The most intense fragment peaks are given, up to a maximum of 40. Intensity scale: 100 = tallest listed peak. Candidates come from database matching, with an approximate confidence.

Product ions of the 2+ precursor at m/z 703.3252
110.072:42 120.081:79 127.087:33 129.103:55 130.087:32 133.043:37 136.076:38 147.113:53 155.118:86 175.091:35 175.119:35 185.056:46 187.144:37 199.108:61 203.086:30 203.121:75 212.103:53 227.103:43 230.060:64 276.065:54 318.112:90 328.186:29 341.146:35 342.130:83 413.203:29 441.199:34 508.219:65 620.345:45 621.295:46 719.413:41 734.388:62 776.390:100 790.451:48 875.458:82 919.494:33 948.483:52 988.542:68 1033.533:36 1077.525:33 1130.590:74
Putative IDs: {"C[Carbamidomethyl]DPNEAVSC[Carbamidomethyl]LLK": "99%"}
Formula: C57H96N16O21S2
Theoretical neutral mass: 1404.6377 Da
Mass error: -1.3 ppm
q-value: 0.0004
Precursor neutral mass: 1404.636 Da
Order not shown by the fragments: C1-D2, S8-L11
Peak assignments: y1-H2O 129.103, y1-NH3 130.087, a1 133.043, y1 147.113, b2 276.065, int. PNE 341.146, y5 620.345, y6 719.413, y7 790.451, y8 919.494, y9 1033.533, y10 1130.590

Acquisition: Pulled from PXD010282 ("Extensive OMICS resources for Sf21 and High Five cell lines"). Organisms in this study: Spodoptera frugiperda and Trichoplusia ni. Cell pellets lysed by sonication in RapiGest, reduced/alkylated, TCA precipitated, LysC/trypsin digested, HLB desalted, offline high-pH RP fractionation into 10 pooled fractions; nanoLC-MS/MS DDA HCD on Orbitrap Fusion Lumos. The sample: strain: Sf21; material: cells; extract: tryptic peptides, high pH reversed-phase prefractionated; method: MaxQuant Andromeda peak list, HCD FTMS. Digested with trypsin. Peaks come from MaxQuant's processed lists, in which most multiply charged fragments are given as 1+.